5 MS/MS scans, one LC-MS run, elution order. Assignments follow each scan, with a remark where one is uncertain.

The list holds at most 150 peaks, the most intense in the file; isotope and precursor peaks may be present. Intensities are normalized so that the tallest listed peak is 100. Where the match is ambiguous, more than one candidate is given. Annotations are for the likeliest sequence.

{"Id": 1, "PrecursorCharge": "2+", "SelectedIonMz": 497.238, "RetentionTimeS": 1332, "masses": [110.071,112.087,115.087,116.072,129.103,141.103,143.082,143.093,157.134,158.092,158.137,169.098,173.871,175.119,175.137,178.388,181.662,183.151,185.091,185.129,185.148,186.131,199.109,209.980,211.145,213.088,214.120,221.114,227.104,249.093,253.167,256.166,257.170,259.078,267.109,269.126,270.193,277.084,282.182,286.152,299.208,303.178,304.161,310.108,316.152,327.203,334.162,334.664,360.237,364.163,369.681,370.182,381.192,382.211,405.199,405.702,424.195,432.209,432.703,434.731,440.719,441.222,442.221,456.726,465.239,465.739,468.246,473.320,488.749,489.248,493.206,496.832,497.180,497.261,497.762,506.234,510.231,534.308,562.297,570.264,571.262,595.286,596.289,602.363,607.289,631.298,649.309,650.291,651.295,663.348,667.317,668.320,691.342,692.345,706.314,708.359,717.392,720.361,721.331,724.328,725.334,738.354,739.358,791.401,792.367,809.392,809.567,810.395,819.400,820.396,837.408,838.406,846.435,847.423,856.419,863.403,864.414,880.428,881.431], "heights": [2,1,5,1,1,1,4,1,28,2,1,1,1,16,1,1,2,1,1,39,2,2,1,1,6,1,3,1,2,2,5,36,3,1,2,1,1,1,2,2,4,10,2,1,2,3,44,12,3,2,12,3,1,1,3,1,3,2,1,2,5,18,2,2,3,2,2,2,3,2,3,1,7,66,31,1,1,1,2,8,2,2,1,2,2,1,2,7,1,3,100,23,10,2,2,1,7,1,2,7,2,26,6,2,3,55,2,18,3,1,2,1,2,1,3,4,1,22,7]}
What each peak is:
* 175.119 = y1
* 360.237 = y3
* 473.320 = y4
* 602.363 = y5
* 717.392 = y6
* 846.435 = y7
* 277.084 = b2
* 158.092 = y1-NH3
* 213.088 = b2-CH4SO
* 259.078 = b2-H2O
* 249.093 = a2
* 465.239 = precursor-CH4SO++
* 112.087 = R-NH3 immonium
* 465.739 = precursor-CH4SO++ iso1
Interpretation: M[Oxidation]EDELGKR
Certainty: 90%
Calculated mass: 992.4597 Da
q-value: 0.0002
Taxon: Mycobacterium tuberculosis

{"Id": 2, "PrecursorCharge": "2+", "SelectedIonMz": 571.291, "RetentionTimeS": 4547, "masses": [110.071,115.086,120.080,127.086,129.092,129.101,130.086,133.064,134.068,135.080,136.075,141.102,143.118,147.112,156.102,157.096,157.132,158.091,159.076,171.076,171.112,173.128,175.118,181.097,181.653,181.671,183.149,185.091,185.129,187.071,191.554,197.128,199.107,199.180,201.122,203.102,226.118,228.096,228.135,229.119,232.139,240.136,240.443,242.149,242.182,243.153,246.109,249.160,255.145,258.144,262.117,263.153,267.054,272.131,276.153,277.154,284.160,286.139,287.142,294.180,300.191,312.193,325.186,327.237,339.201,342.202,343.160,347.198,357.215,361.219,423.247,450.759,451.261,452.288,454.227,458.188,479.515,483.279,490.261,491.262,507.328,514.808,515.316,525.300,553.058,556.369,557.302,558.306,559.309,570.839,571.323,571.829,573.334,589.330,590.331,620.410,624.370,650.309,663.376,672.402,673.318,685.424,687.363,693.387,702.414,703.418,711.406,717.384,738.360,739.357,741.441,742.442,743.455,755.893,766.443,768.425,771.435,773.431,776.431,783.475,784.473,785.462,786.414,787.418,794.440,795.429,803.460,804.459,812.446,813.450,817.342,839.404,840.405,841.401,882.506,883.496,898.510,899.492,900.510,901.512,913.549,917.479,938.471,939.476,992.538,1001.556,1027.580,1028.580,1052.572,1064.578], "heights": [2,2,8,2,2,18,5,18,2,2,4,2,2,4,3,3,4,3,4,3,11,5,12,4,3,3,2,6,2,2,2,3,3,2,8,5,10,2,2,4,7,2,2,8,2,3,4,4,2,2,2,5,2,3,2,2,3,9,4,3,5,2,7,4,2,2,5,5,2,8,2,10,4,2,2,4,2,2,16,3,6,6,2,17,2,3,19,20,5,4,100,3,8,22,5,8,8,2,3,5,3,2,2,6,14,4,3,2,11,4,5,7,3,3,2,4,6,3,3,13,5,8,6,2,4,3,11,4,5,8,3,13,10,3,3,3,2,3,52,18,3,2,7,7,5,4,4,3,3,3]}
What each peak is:
* 175.118 = y1
* 232.139 = y2
* 201.122 = b2
* 490.261 = b5
* 158.091 = y1-NH3
* 173.128 = a2
* 110.071 = H immonium
* 120.080 = F immonium
* 491.262 = b5 iso1
Interpretation: SLAFAHPADGR
Certainty: 65%

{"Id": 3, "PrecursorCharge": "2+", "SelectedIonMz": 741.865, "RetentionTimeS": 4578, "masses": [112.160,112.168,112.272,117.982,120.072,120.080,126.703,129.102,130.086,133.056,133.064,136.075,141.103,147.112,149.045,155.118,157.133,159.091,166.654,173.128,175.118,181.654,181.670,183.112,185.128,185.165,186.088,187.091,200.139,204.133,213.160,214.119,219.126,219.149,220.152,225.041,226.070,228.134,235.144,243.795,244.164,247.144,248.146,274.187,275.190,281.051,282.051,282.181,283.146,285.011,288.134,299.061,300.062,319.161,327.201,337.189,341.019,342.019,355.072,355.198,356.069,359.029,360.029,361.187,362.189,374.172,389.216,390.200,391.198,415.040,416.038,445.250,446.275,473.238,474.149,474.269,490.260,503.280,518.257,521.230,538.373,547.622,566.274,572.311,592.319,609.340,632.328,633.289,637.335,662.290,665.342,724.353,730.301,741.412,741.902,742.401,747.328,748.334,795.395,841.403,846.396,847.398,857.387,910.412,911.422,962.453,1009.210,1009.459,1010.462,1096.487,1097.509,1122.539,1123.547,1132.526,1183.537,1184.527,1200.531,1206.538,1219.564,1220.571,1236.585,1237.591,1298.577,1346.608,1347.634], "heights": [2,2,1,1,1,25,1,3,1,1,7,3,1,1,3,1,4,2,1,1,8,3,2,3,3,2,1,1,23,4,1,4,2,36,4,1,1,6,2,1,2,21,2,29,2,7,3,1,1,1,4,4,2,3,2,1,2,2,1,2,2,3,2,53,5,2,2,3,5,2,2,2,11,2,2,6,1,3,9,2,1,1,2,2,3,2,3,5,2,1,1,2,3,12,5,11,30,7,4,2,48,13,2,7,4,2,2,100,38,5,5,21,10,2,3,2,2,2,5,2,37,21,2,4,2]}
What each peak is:
* 175.118 = y1
* 274.187 = y2
* 389.216 = y3
* 518.257 = y4
* 633.289 = y5
* 747.328 = y6
* 846.396 = y7
* 1009.459 = y8
* 1122.539 = y9
* 1236.585 = y10
* 247.144 = b2
* 361.187 = b3
* 474.269 = b4
* 637.335 = b5
* 730.301 = y6-NH3
* 1219.564 = y10-NH3
* 219.149 = a2
* 446.275 = a4
* 609.340 = a5
* 200.139 = NI-CO internal
* 214.119 = VN internal
* 228.134 = NI internal
* 327.201 = VNI internal
* 391.198 = NIY internal
* 474.149 = NDED internal
* 120.080 = F immonium
* 136.075 = Y immonium
* 220.152 = a2 iso1
* 248.146 = b2 iso1
* 275.190 = y2 iso1
* 362.189 = b3 iso1
* 748.334 = y6 iso1
* 847.398 = y7 iso1
* 1010.462 = y8 iso1
* 1123.547 = y9 iso1
* 1220.571 = y10-NH3 iso1
* 1237.591 = y10 iso1
Interpretation: FVNIYVNDEDVR
Certainty: 99%
Calculated mass: 1481.7151 Da
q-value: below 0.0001
Taxon: Mycobacterium tuberculosis

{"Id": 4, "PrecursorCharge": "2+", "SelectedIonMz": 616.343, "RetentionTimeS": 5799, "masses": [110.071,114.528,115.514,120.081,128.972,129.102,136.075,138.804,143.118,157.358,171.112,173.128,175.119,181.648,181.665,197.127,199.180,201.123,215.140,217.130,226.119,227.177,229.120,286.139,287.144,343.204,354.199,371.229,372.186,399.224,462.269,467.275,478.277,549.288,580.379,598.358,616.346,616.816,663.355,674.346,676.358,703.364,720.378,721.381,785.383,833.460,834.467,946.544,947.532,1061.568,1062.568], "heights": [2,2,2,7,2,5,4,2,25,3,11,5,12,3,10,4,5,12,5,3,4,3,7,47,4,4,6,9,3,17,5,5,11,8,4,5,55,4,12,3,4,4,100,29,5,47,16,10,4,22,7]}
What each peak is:
* 175.119 = y1
* 478.277 = y4
* 663.355 = y6
* 720.378 = y7
* 833.460 = y8
* 946.544 = y9
* 1061.568 = y10
* 171.112 = b2
* 286.139 = b3
* 399.224 = b4
* 143.118 = a2
* 371.229 = a4
* 616.346 = precursor++
* 199.180 = LL-CO internal
* 227.177 = LL internal
* 120.081 = F immonium
* 287.144 = b3 iso1
* 721.381 = y7 iso1
* 834.467 = y8 iso1
* 1062.568 = y10 iso1
Interpretation: GIDLLGNAGFVR
Certainty: 99%
Calculated mass: 1230.6721 Da
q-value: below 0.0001
Taxon: Mycobacterium tuberculosis

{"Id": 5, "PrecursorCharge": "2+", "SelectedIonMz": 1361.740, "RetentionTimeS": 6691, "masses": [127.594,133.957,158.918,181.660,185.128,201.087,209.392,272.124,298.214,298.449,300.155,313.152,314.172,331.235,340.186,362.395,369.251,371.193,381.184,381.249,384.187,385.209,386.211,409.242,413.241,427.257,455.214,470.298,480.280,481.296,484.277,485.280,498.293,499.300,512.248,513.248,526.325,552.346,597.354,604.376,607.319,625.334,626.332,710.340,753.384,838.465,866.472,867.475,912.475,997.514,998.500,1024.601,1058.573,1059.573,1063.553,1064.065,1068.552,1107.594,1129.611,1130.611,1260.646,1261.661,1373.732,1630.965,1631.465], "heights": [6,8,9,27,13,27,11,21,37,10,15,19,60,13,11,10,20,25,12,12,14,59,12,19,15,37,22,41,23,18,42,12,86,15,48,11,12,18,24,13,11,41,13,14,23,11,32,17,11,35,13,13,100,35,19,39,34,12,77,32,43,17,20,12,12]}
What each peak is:
* 331.235 = y3
* 604.376 = y6
* 1058.573 = y10
* 1129.611 = y11
* 1260.646 = y12
* 1373.732 = y13
* 1063.553 = y21++
* 201.087 = b2
* 314.172 = b3
* 427.257 = b4
* 498.293 = b5
* 597.354 = b6
* 838.465 = b9
* 409.242 = b4-H2O
* 480.280 = b5-H2O
* 470.298 = a5
* 185.128 = AL internal
* 298.214 = ALL internal
* 313.152 = PGSA internal
* 369.251 = ALLA internal
* 381.249 = LAVP internal
* 384.187 = PGSAA internal
* 455.214 = PLDE internal
* 512.248 = PGSAAQ internal
* 499.300 = b5 iso1
* 513.248 = PGSAAQ internal iso1
* 1059.573 = y10 iso1
* 1130.611 = y11 iso1
Interpretation: EALLAVPGSAAQIQLMAPLDESSVIAK
Certainty: 90%
Calculated mass: 2721.4623 Da
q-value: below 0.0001
Taxon: Mycobacterium tuberculosis

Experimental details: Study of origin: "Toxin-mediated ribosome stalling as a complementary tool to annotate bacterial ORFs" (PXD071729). In terms of species, the sample is from Mycobacterium tuberculosis H37Rv. Protease: trypsin. MS instrument: Orbitrap Eclipse.